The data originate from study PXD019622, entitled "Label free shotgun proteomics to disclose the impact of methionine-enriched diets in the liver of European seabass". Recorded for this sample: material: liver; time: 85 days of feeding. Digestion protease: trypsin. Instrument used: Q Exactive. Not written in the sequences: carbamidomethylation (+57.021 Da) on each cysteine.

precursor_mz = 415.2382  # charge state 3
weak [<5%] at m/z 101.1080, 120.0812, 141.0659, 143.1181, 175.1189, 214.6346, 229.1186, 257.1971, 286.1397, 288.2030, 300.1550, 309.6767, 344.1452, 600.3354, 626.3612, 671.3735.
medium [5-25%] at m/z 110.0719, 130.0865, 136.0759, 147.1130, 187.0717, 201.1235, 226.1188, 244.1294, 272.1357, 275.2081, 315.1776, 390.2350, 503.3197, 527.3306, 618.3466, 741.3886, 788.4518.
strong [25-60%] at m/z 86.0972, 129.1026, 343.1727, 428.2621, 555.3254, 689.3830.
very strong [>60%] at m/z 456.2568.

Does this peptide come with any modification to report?
No reportable modification.

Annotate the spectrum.
  86.10 immonium L/I
  101.11 immonium K
  129.10 y1-H2O
  130.09 y1-NH3
  147.11 y1
  187.07 internal DA
  201.12 internal DL-CO
  229.12 internal DL
  244.13 internal DK
  257.20 y2-H2O
  272.14 b2
  275.21 y2
  286.14 internal VAD
  300.16 internal DAI
  309.68 y5²⁺
  315.18 a3
  343.17 b3
  344.15 internal DLD
  390.24 y3
  428.26 a4
  456.26 b4
  503.32 y4
  527.33 a5
  555.33 b5
  600.34 y5-H2O
  618.35 y5
  626.36 b6
  671.37 y6-H2O
  689.38 y6
  741.39 b7
  788.45 y7

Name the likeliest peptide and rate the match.
RDAIVADLDKK (0.99)

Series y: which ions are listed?
y1, y2, y3, y4, y5, y6 and y7.

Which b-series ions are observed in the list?
b2, b3, b4, b5, b6 and b7.